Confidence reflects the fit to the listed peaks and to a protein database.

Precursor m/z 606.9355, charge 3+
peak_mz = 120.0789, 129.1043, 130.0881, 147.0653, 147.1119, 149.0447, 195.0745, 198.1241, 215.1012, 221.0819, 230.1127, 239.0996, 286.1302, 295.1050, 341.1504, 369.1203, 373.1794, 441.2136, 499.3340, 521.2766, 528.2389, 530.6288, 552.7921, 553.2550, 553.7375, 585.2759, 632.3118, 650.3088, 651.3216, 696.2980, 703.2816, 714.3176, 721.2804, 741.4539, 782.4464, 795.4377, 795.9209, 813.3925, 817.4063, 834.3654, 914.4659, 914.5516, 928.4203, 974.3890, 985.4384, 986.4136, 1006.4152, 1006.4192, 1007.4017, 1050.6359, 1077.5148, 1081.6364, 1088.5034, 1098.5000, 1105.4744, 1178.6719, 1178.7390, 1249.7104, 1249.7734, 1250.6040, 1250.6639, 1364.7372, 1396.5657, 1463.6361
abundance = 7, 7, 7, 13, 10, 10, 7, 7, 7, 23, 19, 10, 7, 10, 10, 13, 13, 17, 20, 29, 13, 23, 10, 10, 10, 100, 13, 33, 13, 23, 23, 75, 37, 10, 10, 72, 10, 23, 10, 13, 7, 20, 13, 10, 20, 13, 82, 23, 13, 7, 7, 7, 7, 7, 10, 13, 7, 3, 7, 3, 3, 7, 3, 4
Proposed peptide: C[Carbamidomethyl]DKETSLGDVEGSFM[Oxidation]K (confidence 99%)
Elemental formula: C74H119N19O30S2
Calculated monoisotopic mass: 1817.7812 Da
Intensity explained: 46%
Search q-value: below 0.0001
Measured neutral mass: 1817.785 Da
Residues the ladder does not order: C1-S6, F14-M15
Interpreted peaks:
immonium F 120.0789
y1-NH3 130.0881
y1 147.1119
int(DV) 215.1012
y3 441.2136
y4 528.2389
b10²⁺ 553.2550
y5 585.2759
y6-H2O 696.2980
b6-H2O 703.2816
y6 714.3176
b6 721.2804
y7 813.3925
b7 834.3654
y8 928.4203
y9 985.4384
b9 1006.4152
y10 1098.5000
b10 1105.4744

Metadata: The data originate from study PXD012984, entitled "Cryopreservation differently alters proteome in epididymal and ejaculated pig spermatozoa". Sampled organism(s): Sus scrofa domesticus. Sample conditions: material: spermatozoa. Digested with trypsin. Instrument | TripleTOF 5600.